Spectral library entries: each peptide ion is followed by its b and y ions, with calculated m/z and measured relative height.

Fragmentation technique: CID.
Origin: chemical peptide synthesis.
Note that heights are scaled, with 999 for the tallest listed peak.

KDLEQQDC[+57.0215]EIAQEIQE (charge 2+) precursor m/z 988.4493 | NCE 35
357.21  20 b3
389.20  80 y3
486.26  100 b4
518.25  90 y4
614.31  80 b5
630.28  20 b10 2+
646.30  190 y5
665.80  10 b11 2+
717.34  330 y6
729.83  50 b12 2+
742.37  140 b6
794.35  559 b13 2+
830.43  130 y7
850.89  450 b14 2+
857.40  200 b7
914.92  619 b15 2+
959.47  100 y8
1017.43  110 b8
1119.50  80 y9
1146.47  220 b9
1234.53  90 y10
1259.56  999 b10
1330.59  529 b11
1362.58  80 y11
1458.65  460 b12
1490.64  90 y12
1587.70  360 b13
1619.69  20 y13
1700.78  669 b14

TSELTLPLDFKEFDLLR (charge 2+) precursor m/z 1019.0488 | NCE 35
401.29  71 y3
431.21  20 b4
516.31  20 y4
532.26  30 b5
591.81  30 y9 2+
645.35  61 b6
663.38  40 y5
696.88  61 y11 2+
753.42  50 y12 2+
792.43  50 y6
803.95  20 y13 2+
855.48  20 b8
860.49  91 y14 2+
875.45  61 b15 2+
920.52  40 y7
925.01  20 y15 2+
968.52  20 y16 2+
970.51  30 b9
1067.59  202 y8
1182.62  71 y9
1295.70  30 y10
1374.72  50 b12
1392.75  999 y11
1505.84  81 y12
1606.88  50 y13
1636.81  50 b14

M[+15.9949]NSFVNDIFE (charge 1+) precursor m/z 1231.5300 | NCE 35
349.12  10 b3
496.19  30 b4
595.25  100 b5
637.28  30 y5
709.30  80 b6
736.35  110 y6
824.32  240 b7
883.42  80 y7
937.41  659 b8
970.45  150 y8
1084.48  999 b9

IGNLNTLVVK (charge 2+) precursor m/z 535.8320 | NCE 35
171.11  70 b2
246.18  220 y2
285.16  300 b3
345.25  190 y3
393.76  20 y7 2+
398.24  150 b4
450.78  240 y8 2+
458.33  130 y4
479.29  40 y9 2+
512.28  50 b5
559.38  260 y5
613.33  20 b6
673.42  999 y6
726.41  30 b7
786.51  330 y7
825.48  80 b8
900.55  340 y8
924.55  100 b9
957.57  480 y9

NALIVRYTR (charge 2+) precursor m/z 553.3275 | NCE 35
175.12  288 y1
186.09  220 b2
276.17  85 y2
298.17  51 y4 2+
299.17  999 b3
347.70  34 y5 2+
404.25  169 y6 2+
412.26  220 b4
439.23  508 y3
460.79  457 y7 2+
466.27  169 b8 2+
496.31  339 y8 2+
511.32  68 b5
595.33  152 y4
667.42  339 b6
694.40  271 y5
807.48  220 y6
830.49  119 b7
920.57  102 y7
931.54  796 b8